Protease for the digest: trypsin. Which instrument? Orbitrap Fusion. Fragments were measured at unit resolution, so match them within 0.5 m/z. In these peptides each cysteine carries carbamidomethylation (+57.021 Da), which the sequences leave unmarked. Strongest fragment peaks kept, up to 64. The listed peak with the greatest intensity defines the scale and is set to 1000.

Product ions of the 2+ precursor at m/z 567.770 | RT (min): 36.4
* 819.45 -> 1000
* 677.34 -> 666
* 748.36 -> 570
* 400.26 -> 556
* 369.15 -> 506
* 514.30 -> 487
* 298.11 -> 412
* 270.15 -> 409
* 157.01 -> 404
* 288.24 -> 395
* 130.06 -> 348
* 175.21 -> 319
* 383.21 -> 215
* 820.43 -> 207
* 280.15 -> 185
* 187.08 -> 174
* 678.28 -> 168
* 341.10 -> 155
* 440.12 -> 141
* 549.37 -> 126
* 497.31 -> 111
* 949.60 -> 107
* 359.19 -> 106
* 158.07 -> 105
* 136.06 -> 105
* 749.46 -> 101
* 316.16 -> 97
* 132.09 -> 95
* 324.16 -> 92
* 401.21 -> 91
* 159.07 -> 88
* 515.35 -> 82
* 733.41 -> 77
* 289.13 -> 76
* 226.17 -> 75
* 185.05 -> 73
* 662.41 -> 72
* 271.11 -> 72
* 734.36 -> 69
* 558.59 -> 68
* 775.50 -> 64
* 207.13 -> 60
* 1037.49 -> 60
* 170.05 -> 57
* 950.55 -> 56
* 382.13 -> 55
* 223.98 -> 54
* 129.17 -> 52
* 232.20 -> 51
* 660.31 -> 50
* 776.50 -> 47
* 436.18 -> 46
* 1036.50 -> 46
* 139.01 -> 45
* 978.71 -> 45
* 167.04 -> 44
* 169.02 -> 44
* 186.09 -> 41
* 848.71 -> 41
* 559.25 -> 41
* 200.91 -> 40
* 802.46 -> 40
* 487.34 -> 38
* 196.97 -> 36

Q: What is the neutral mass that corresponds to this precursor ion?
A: Mass (neutral) 1133.525 Da, computed as (m/z − 1.00728) × 2.

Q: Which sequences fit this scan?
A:
  EWAAYNPQR, 99%

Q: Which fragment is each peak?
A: 136.06: imm. Y | 159.07: imm. W | 175.21: y1 | 288.24: a2 | 298.11: b2-H2O | 316.16: b2 | 359.19: a3 | 369.15: b3-H2O | 383.21: y3-NH3 | 400.26: y3 | 401.21: y3 M+1 | 440.12: b4-H2O | 497.31: y4-NH3 | 514.30: y4 | 515.35: y4 M+1 | 660.31: y5-NH3 | 677.34: y5 | 678.28: y5 M+1 | 748.36: y6 | 749.46: y6 M+1 | 802.46: y7-NH3 | 819.45: y7 | 820.43: y7 M+1

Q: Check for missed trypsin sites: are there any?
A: None.

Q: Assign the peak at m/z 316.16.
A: For m/z 316.16, the assignment is b2: the first 2 residues (EW), charge 1+.

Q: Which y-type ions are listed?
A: y1, y3, y4, y5, y6 and y7.

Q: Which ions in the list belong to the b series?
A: b2.